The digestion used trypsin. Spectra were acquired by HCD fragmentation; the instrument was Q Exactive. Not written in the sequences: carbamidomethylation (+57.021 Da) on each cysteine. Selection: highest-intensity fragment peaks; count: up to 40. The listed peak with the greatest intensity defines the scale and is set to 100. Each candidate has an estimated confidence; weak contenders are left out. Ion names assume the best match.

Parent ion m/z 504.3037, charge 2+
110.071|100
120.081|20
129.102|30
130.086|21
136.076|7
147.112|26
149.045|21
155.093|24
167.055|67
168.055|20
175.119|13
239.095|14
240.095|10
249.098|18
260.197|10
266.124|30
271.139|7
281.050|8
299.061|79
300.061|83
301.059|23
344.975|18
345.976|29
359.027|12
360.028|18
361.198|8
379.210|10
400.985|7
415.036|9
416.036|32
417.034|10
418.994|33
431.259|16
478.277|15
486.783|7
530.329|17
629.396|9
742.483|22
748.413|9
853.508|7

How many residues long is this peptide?
9 residues.

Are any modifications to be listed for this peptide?
No.

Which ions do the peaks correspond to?
147.112  y_1 +K
260.197  y_2 +L
431.259  y_4 +GN
530.329  y_5 +V
629.396  y_6 +V
742.483  y_7 +L
266.124  b_2 +HQ
379.210  b_3 +L
478.277  b_4 +V
748.413  b_7 +VGN
129.102  y_1-H2O
130.086  y_1-NH3
853.508  y_8-NH3
249.098  b_2-NH3
361.198  b_3-H2O
271.139  int. VGN
110.071  immonium H

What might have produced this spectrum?
HQLVVGNLK
Estimated probability: 0.99
Other candidates: n/a